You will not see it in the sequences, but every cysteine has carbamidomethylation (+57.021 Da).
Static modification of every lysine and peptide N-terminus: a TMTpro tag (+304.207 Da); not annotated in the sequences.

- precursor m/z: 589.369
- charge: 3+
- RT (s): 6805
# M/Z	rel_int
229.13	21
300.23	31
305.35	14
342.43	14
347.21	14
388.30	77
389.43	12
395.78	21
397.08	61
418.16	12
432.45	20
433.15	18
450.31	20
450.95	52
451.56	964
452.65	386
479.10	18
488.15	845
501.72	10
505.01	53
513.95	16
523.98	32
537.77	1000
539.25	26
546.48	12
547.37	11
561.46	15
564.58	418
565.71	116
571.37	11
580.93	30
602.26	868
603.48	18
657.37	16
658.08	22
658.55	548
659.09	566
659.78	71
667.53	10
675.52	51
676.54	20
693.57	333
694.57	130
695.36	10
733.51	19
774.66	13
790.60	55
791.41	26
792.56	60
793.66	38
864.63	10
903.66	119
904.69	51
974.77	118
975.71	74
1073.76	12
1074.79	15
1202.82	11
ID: ISDLGLAVELK
How sure: high, 99%
Elemental formula: C68[13C]14H142N14[15N]4O23; Monoisotopic mass: 1765.0846 Da; Taxon: Mus musculus; Measured neutral mass: 1765.085 Da; Residues the ladder does not order: I1-G5
What each peak is:
451.56	y1
564.58	y2
693.57	y3
792.56	y4
397.08	y4^2+
432.45	y5^2+
790.60	b5
395.78	b5^2+
903.66	b6
974.77	b7
488.15	b7^2+
537.77	b8^2+
1202.82	b9
602.26	b9^2+
658.55	b10^2+
565.71	y2 M+1
694.57	y3 M+1
791.41	b5 M+1
793.66	y4 M+1
904.69	b6 M+1
975.71	b7 M+1

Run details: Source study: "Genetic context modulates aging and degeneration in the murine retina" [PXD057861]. Species: Mus musculus. Digestion was done with trypsin. Instrument used: Orbitrap Eclipse. Fragmentation used: CID. Low-resolution MS/MS; allow 0.5 m/z on fragment masses.